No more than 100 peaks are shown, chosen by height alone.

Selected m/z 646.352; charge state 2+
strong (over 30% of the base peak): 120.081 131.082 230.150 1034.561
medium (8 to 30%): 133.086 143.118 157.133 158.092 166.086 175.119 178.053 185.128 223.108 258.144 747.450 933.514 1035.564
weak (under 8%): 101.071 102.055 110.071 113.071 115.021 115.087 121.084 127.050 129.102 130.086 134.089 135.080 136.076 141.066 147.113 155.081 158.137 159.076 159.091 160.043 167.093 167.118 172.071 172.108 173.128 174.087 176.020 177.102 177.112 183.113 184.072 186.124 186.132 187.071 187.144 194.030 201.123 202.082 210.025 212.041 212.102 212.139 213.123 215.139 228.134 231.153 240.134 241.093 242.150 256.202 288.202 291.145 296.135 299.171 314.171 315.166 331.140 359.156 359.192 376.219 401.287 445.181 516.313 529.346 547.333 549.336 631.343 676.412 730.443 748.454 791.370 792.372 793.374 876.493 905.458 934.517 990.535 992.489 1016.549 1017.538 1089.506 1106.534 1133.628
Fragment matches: 175.119 y1, 288.202 y2, 401.287 y3, 529.346 y4, 676.412 y5, 747.450 y6, 876.493 y7, 933.514 y8, 1034.561 y9, 1133.628 y10, 159.076 b1, 258.144 b2, 359.192 b3, 158.092 y1-NH3, 1016.549 y9-H2O, 1017.538 y9-NH3, 240.134 b2-H2O, 131.082 a1, 230.150 a2, 173.128 internal VT-CO, 183.113 internal VT-H2O, 187.071 internal GE, 201.123 internal VT, 242.150 internal QL, 359.156 internal TGEA, 101.071 imm(Q), 102.055 imm(E), 120.081 imm(F), 121.084 imm(F) isotope, 231.153 a2 isotope, 748.454 y6 isotope, 934.517 y8 isotope, 1035.564 y9 isotope
Top hit: (cam)-TVTGEAFQLIR (70%)
Neutral mass: 1290.689 Da

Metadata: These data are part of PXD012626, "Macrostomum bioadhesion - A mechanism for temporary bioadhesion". Sample origin: Macrostomum lignano. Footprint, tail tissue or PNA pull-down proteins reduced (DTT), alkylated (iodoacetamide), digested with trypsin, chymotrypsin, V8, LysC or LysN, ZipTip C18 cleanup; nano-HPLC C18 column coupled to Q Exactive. Proteins were subjected to digestion with trypsin. The instrument in this experiment was Q Exactive; ions were fragmented by HCD.